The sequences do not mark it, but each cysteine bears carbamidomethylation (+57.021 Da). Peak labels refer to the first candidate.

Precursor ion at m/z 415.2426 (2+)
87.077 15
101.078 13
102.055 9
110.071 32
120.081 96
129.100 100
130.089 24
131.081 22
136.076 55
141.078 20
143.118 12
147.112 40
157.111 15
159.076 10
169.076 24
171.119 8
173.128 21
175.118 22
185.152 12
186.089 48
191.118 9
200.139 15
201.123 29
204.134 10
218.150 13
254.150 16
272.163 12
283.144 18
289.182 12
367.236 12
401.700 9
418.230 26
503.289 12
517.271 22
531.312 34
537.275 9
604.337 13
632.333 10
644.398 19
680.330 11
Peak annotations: 102.055 = immonium E, 147.112 = y1, 186.089 = b2, 200.139 = y2-H2O, 201.123 = y2-NH3, 218.150 = y2, 272.163 = y3-NH3, 418.230 = y4, 531.312 = y5, 644.398 = y6
Possible sequences:
1) ANILEAAK, 99%
Elemental formula: C36H64N10O12; Theoretical neutral mass: 828.4705 Da; Error: +0.2 ppm; Backbone bonds with an ion: 5 of 7; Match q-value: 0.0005; Order not shown by the fragments: A1-N2, E5-A6

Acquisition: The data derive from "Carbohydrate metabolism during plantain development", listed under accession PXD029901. The specimen is from Musa AAB Group. Experimental condition: material: fruit pulp; extract: phenol extraction, ammonium acetate precipitation, tryptic digest. The sample was digested using trypsin. Acquisition instrument: Q Exactive.